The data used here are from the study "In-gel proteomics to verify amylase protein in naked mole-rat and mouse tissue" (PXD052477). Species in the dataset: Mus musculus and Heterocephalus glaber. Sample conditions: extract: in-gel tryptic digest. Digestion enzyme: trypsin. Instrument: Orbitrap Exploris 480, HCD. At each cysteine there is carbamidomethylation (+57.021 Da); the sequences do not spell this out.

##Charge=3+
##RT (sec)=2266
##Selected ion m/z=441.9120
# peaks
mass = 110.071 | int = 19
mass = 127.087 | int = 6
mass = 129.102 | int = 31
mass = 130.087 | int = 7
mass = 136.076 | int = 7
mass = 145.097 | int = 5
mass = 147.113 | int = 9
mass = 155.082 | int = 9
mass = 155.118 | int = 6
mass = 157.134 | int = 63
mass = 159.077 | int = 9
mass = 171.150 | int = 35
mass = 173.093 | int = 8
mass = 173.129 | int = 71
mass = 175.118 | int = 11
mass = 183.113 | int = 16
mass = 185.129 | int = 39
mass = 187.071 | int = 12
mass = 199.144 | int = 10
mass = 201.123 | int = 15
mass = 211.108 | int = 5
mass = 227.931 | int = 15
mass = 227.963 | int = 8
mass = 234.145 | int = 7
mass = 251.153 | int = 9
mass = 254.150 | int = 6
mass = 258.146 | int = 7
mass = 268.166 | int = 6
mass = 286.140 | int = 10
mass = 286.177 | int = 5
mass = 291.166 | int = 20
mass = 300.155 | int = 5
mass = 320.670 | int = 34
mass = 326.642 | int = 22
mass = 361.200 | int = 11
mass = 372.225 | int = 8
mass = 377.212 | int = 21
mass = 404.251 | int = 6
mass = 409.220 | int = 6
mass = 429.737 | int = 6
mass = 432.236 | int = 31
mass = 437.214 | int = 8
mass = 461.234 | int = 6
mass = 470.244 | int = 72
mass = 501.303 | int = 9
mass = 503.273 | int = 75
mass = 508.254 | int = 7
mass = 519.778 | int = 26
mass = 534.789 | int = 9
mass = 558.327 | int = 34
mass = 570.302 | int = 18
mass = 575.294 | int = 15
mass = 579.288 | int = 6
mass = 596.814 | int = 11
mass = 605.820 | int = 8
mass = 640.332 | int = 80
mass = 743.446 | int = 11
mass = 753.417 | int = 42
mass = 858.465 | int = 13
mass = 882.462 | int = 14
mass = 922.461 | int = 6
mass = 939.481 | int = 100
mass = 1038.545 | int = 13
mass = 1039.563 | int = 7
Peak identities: [(175.118, "y1 +R"), (361.200, "y2 +W"), (432.236, "y3 +A"), (503.273, "y4 +A"), (640.332, "y5 +H"), (320.670, "y5(2+)"), (753.417, "y6 +L"), (377.212, "y6(2+)"), (882.462, "y7 +E"), (939.481, "y8 +G"), (470.244, "y8(2+)"), (1038.545, "y9 +V"), (519.778, "y9(2+)"), (570.302, "y10(2+) +T"), (605.820, "y11(2+) +A"), (185.129, "b2 +LA"), (286.177, "b3 +T"), (922.461, "y8-NH3"), (461.234, "y8-H2O(2+)"), (596.814, "y11-H2O(2+)"), (268.166, "b3-H2O"), (157.134, "a2"), (145.097, "internal AT-CO"), (155.082, "internal AT-H2O"), (159.077, "internal GE-CO"), (173.093, "internal AT"), (173.129, "internal TV-CO"), (183.113, "internal TV-H2O"), (187.071, "internal GE"), (201.123, "internal TV"), (258.146, "internal TVG"), (286.140, "internal VGE"), (300.155, "internal GEL"), (437.214, "internal GELH"), (110.071, "imm. H")]
Candidates:
1. LATVGELHAAWR (99%)
Calculated mass: 1322.7095 Da
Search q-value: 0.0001
Observed mass: 1322.714 Da